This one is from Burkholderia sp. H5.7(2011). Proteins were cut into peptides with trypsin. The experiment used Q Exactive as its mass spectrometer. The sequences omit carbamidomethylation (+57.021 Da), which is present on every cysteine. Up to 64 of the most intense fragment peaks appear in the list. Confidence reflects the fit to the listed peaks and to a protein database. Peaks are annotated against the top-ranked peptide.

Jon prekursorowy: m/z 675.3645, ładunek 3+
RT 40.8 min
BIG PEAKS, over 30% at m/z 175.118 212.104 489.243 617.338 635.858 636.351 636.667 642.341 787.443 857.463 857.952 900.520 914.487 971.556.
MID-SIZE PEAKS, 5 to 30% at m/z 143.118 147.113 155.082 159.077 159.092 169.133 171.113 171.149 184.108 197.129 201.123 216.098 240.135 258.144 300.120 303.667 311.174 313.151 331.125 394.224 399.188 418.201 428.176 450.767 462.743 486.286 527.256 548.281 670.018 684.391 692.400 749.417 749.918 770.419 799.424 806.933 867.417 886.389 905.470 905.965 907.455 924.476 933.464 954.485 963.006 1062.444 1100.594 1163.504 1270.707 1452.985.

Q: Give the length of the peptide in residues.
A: Number of residues: 19.

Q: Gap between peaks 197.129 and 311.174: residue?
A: Peak-to-peak difference 114.045; matches asparagine (N), residue mass 114.043.

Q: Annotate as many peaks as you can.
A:
y1 +R: 175.118
y3 +NE: 418.201
y4 +A: 489.243
y5 +K: 617.338
y7 +GL: 787.443
y7++: 394.224
y8 +I: 900.520
y8++: 450.767
y9 +A: 971.556
y9++: 486.286
y10 +E: 1100.594
y12 +GL: 1270.707
y12++: 635.858
y13++ +L: 692.400
y14++ +N: 749.417
y15++ +D: 806.933
y16++ +T: 857.463
y17++ +N: 914.487
y18++ +P: 963.006
y18+++: 642.341
b2 +VP: 197.129
b3 +N: 311.174
b5 +TD: 527.256
b9: 924.476
y7-NH3: 770.419
y17-H2O++: 905.470
y17-NH3++: 905.965
y18-NH3++: 954.485
b9-NH3: 907.455
a2: 169.133
internal LG-CO: 143.118
internal LG: 171.113
internal PN-CO: 184.108
internal PN: 212.104
internal NT: 216.098
internal PNT: 313.151
internal NTD: 331.125
internal PNTD: 428.176
y14++ isotope: 749.918

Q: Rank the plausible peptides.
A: VPNTDNLGLEAIGLKANER
Posterior probability: 0.99